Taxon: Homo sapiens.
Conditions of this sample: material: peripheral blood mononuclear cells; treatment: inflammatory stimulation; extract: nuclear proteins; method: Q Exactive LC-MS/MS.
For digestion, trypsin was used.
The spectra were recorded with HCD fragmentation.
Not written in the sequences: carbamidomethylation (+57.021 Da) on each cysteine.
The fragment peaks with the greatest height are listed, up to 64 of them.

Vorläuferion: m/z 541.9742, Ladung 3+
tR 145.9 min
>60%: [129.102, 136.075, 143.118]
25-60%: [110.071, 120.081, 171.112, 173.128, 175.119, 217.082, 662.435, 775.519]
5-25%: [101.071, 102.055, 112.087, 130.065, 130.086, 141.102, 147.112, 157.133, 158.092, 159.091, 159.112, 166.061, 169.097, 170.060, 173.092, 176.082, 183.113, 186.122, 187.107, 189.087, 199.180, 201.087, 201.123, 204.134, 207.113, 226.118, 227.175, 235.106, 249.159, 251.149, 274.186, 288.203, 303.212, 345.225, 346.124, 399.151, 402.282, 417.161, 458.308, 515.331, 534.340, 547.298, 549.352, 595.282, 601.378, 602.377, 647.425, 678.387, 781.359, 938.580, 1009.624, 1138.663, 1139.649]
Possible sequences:
  GIVSEEAYILFVRK 0.99
PTMs: none; Precursor error: -1.5 ppm; Intensity explained: 62%; Backbone bonds with an ion: 10 of 13; Organism: Homo sapiens; Order not shown by the fragments: G1-I2, V3-E5
Peak assignments: {"y1": 147.11, "y2": 303.21, "y3": 402.28, "y4": 549.35, "y5": 662.44, "y6": 775.52, "y7": 938.58, "y8": 1009.62, "y9": 1138.66, "b2": 171.11, "y1-H2O": 129.10, "y1-NH3": 130.09, "a2": 143.12, "int VS-CO": 159.11, "int VS-H2O": 169.10, "int EA-CO": 173.09, "int VS": 187.11, "int SE-CO": 189.09, "int IL-CO": 199.18, "int EA": 201.09, "int AY-CO": 207.11, "int SE": 217.08, "int IL": 227.18, "int AY": 235.11, "int SEE": 346.12, "int SEEA": 417.16, "imm E": 102.06, "imm R-NH3": 112.09, "imm F": 120.08, "imm Y": 136.08}